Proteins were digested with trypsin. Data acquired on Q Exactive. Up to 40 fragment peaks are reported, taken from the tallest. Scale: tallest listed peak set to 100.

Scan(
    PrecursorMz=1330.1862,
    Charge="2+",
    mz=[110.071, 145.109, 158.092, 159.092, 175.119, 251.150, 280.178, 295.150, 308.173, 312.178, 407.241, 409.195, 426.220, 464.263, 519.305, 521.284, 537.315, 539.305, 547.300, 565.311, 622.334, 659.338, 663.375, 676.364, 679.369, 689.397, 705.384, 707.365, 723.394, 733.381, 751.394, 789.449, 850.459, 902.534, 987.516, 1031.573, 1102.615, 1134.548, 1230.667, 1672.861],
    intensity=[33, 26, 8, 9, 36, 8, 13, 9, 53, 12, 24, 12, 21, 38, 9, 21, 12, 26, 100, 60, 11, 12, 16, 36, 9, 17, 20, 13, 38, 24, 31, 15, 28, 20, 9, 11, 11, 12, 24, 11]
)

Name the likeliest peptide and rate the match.
[+144.1021]-YVGTWVHGQQEGAAELIHLNHR, probability 0.99

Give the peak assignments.
y1 +R 175.119, y2 +H 312.178, y3 +N 426.220, y4 +L 539.305, y5 +H 676.364, y6 +I 789.449, y7 +L 902.534, y8 +E 1031.573, y9 +A 1102.615, y11 +GA 1230.667, y15 1672.861, b1 +[+144.1021]-Y 308.173, b2 +V 407.241, b3 +G 464.263, b4 +T 565.311, b5 +W 751.394, b6 +V 850.459, b7 +H 987.516, y1-NH3 158.092, y2-NH3 295.150, y3-NH3 409.195, y5-NH3 659.338, b4-H2O 547.300, b5-H2O 733.381, a1 280.178, a4 537.315, a5 723.394, int. IH 251.150, imm H 110.071, imm W 159.092, intact tag 145.109